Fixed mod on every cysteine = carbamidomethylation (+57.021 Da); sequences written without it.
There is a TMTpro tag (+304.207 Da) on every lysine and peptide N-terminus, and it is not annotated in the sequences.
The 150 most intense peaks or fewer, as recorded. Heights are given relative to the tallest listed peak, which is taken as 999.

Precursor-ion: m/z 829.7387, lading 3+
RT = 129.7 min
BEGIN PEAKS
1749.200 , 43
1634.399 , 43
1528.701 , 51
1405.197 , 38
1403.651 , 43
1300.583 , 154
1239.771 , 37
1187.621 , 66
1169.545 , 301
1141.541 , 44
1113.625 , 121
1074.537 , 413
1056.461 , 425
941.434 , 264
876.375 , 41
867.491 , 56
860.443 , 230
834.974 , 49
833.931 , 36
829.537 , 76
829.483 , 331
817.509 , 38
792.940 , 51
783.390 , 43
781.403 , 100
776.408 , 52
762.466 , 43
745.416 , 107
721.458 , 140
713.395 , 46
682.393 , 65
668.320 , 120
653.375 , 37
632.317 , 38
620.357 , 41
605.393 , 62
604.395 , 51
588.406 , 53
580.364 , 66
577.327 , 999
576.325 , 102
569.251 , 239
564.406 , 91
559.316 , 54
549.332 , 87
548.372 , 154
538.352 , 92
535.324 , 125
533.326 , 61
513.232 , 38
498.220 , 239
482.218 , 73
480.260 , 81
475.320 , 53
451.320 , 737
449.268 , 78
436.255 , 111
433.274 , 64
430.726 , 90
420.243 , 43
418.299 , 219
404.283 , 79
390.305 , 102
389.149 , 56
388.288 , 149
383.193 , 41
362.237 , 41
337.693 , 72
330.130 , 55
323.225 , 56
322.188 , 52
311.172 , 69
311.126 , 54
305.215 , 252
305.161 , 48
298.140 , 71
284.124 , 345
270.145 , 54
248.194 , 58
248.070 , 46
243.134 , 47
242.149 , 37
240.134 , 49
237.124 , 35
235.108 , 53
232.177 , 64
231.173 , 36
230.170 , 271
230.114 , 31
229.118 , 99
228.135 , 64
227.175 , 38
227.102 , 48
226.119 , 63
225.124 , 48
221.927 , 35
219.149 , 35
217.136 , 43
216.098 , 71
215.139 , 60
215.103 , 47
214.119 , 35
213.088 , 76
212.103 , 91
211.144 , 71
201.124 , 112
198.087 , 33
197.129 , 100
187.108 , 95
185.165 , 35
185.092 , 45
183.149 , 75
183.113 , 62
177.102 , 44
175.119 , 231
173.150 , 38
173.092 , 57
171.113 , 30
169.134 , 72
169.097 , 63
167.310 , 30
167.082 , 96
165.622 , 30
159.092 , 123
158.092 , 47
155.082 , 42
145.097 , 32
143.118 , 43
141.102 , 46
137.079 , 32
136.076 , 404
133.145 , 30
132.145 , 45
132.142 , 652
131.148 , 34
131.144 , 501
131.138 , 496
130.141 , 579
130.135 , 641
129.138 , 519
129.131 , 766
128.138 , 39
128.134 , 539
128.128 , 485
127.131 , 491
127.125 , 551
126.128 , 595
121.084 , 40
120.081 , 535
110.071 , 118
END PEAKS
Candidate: GSQPADVDLMIDCLVSCFR
Match confidence: 99%
Calculated monoisotopic mass: 2486.1928 Da
Matched intensity: 61%
Cleavages seen: 17 of 18
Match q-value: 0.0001
Protein match: Neurofibromin (Nf1, Q04690)
Order taken from the database: P4-A5
Fragment annotation: y1 175.12; y2 322.19; y3 482.22; y4 569.25; y5 668.32; y6 781.40; y7 941.43; y8 1056.46; y9 1169.55; y10 1300.58; y12 1528.70; b1 362.24; b2 449.27; b3 577.33; b5 745.42; b6 860.44; b8 1074.54; b9 1187.62; y1-NH3 158.09; y2-NH3 305.16; b3-H2O 559.32; a3 549.33; internal PAD 284.12; internal DVD 330.13; internal PADV 383.19; internal IDC 389.15; internal PADVD 498.22; F immonium 120.08; tag ion 305.22; reporter 126.13; reporter 127.13; reporter 127.13; reporter 128.13; reporter 128.13; reporter 128.14; reporter 129.13; reporter 129.14; reporter 130.14; reporter 130.14; reporter 131.14; reporter 131.14; reporter 131.15; reporter 132.14; reporter 132.15; reporter 133.15; F immonium isotope 121.08

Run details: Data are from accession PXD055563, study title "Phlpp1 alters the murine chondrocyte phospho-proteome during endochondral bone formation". Origin (species): Mus musculus. Sample conditions: material: chondrocytes; extract: total protein (unenriched); fraction: 07. The digesting enzyme was trypsin. Run on Orbitrap Fusion Lumos.